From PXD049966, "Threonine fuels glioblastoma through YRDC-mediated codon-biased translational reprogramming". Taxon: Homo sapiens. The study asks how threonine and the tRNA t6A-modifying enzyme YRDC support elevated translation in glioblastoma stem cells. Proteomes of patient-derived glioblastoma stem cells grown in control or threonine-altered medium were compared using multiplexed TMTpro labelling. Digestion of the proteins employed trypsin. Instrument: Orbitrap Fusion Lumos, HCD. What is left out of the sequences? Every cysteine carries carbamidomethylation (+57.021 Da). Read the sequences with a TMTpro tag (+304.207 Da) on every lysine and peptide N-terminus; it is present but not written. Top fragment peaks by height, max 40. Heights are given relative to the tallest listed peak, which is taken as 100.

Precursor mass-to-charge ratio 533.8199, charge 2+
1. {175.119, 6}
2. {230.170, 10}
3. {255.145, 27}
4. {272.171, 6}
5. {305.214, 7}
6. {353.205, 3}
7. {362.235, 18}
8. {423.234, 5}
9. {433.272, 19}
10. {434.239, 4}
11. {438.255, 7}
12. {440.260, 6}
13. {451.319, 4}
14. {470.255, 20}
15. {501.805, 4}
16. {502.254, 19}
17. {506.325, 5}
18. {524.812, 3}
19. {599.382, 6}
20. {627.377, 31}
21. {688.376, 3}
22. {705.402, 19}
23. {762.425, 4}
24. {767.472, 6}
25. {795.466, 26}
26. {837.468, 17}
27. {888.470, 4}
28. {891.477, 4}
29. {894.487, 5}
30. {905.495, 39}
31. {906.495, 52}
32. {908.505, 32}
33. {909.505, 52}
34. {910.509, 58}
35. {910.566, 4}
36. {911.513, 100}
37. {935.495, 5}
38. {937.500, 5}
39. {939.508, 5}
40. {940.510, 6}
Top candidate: GPPAPAPR - probable
Monoisotopic mass: 1065.6256 Da; Mass error: -0.3 ppm; Share of listed intensity explained: 27%; Precursor neutral mass: 1065.625 Da; Residues the ladder does not order: P2-A4, P5-A6
Ion assignments: b4 627.377 | y2-NH3 255.145 | b6 795.466 | y7 705.402 | b1 362.235 | intact tag 305.214 | y1 175.119 | a6 767.472 | y2 272.171 | y4 440.260 | a4 599.382 | y4-NH3 423.234 | int PPAPA 434.239 | y7(2+) 353.205 | y7-NH3 688.376 | precursor-H2O(2+) 524.812